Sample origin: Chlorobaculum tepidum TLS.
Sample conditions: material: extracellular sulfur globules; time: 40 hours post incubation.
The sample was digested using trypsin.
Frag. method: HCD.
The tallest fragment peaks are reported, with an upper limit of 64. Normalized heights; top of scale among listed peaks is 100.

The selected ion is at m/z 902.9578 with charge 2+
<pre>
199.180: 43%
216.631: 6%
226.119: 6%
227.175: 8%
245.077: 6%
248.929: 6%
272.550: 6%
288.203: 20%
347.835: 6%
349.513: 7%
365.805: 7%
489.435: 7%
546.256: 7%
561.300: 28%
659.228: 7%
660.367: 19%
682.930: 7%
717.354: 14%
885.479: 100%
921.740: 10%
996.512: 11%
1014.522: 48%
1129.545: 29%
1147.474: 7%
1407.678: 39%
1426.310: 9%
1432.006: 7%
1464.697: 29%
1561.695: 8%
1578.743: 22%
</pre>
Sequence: none found